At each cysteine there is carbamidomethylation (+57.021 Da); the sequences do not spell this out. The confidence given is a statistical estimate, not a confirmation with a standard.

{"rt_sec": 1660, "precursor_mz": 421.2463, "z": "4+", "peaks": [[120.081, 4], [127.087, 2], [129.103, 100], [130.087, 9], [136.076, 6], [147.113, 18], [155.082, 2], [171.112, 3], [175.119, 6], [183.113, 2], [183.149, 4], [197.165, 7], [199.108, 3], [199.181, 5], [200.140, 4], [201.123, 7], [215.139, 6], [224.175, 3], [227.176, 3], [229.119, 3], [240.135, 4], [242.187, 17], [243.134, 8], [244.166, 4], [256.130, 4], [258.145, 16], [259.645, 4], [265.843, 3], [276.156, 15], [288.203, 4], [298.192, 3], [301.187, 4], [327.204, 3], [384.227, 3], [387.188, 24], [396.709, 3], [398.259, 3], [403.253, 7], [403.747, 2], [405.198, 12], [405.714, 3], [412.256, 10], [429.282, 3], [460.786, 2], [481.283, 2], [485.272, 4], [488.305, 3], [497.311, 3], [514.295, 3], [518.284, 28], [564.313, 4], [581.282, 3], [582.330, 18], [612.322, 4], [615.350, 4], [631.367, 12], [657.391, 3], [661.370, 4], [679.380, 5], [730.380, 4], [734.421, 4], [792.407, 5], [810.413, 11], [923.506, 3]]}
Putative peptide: KIPSAKPTPMIIEEK, very high, 99%
Mods: none
Formula: C76H132N18O22S
Precursor error: +4.5 ppm
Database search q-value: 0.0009
Neutral mass: 1680.956 Da
Peak identities: 147.113 is y1, 276.156 is y2, 405.198 is y3, 518.284 is y4, 259.645 is y4^2, 631.367 is y5, 242.187 is b2, 497.311 is b5, 412.256 is b8^2, 460.786 is b9^2, 129.103 is y1-H2O, 130.087 is y1-NH3, 258.145 is y2-H2O, 387.188 is y3-H2O, 224.175 is b2-H2O, 403.253 is b8-H2O^2, 403.747 is b8-NH3^2, 256.130 is internal-PSA, 327.204 is internal-KPT, 384.227 is internal-PSAK

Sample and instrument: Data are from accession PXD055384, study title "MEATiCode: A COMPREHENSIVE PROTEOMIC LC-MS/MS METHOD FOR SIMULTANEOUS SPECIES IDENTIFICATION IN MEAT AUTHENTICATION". The study develops a proteomic LC-MS/MS workflow and a database of species-specific peptides to identify beef, pork, chicken, lamb and other species in raw, processed and cooked meat products for fraud detection. Only one run, a meat mixture, is in this dataset. Conditions of this sample: extract: ammonium bicarbonate protein extract, tryptic digest. Proteins were cut into peptides with trypsin. Setup: Q Exactive, HCD.